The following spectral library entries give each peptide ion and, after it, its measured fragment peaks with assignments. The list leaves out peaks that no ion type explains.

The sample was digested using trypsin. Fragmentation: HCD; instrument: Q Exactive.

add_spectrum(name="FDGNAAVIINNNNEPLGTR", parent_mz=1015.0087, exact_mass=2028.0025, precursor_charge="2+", peak_list=[
    (175.118, 5.4, "y1"),
    (242.149, 2.9, "internal-AAV"),
    (243.107, 7.3, "internal-GNA"),
    (263.101, 4.9, "b2"),
    (287.097, 6.5, "internal-DGN"),
    (314.146, 9.0, "internal-GNAA"),
    (333.187, 20.2, "y3"),
    (358.133, 8.6, "internal-NNE"),
    (417.134, 3.0, "b4-17"),
    (434.163, 5.4, "b4"),
    (477.206, 5.6, "a5"),
    (487.192, 3.6, "b5-18"),
    (488.176, 8.2, "b5-17"),
    (505.200, 13.5, "b5"),
    (526.298, 8.0, "y5-17"),
    (543.323, 50.5, "y5"),
    (558.226, 6.1, "b6-18"),
    (559.212, 12.5, "b6-17"),
    (576.238, 13.6, "b6"),
    (658.283, 13.3, "b7-17"),
    (672.363, 8.9, "y6"),
    (675.303, 11.8, "b7"),
    (770.390, 3.2, "b8-18"),
    (771.367, 5.3, "b8-17"),
    (786.402, 5.9, "y7"),
    (900.443, 10.4, "y8"),
    (901.460, 7.0, "b9"),
    (997.471, 4.9, "y9-17"),
    (1111.491, 12.3, "y10-17"),
    (1128.536, 65.9, "y10"),
    (1224.583, 16.4, "y11-17"),
    (1241.617, 100.0, "y11"),
    (1337.672, 14.7, "y12-17"),
    (1354.702, 98.4, "y12"),
    (1453.765, 51.3, "y13"),
    (1524.807, 33.4, "y14")
])
Confidence: 99%

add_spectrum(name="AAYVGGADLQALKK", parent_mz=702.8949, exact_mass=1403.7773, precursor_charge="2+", peak_list=[
    (101.071, 6.5, "Imm-Q"),
    (129.102, 21.3, "y1-18"),
    (136.075, 100.0, "Imm-Y"),
    (143.081, 5.9, "b2"),
    (147.112, 9.9, "y1"),
    (275.208, 7.4, "y2"),
    (306.142, 51.6, "b3"),
    (388.288, 5.9, "y3"),
    (500.790, 8.6, "y10(2+)"),
    (550.327, 10.9, "y11(2+)"),
    (587.380, 6.7, "y5"),
    (631.860, 6.4, "y12(2+)"),
    (700.474, 7.0, "y6"),
    (705.306, 6.2, "b8"),
    (815.494, 10.4, "y7"),
    (943.547, 13.2, "y9"),
    (1000.572, 82.1, "y10"),
    (1099.641, 19.0, "y11")
])
Confidence: 99%

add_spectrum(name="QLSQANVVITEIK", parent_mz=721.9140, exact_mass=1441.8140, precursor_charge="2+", peak_list=[
    (101.071, 24.1, "a1"),
    (129.102, 64.9, "y1-18"),
    (130.086, 34.4, "y1-17"),
    (147.113, 60.9, "y1"),
    (201.122, 29.8, "internal-LS"),
    (214.154, 85.5, "a2"),
    (216.098, 45.4, "internal-SQ"),
    (242.148, 36.5, "b2"),
    (260.195, 45.6, "y2"),
    (311.170, 27.1, "b3-18"),
    (329.182, 42.8, "b3"),
    (490.286, 62.8, "y4"),
    (603.368, 47.1, "y5"),
    (625.291, 27.7, "b6-17"),
    (702.434, 62.6, "y6"),
    (712.907, 76.2, "precursor-18(2+)"),
    (713.408, 81.3, "precursor-18(2+) M+1"),
    (986.588, 35.9, "y9"),
    (987.588, 42.2, "y9 M+1"),
    (1201.670, 100.0, "y11")
])
Confidence: 99%

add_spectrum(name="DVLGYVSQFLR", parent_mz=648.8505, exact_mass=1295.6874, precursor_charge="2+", peak_list=[
    (101.071, 7.8, "Imm-Q"),
    (120.080, 31.2, "Imm-F"),
    (136.075, 63.0, "Imm-Y"),
    (175.118, 24.0, "y1"),
    (187.108, 82.4, "a2"),
    (215.103, 51.1, "b2"),
    (334.177, 14.6, "internal-LGY"),
    (385.208, 11.0, "b4"),
    (435.269, 10.3, "y3"),
    (563.328, 17.0, "y4"),
    (749.426, 35.1, "y6"),
    (912.491, 27.5, "y7"),
    (969.509, 100.0, "y8"),
    (1082.594, 31.3, "y9")
])
Confidence: 99%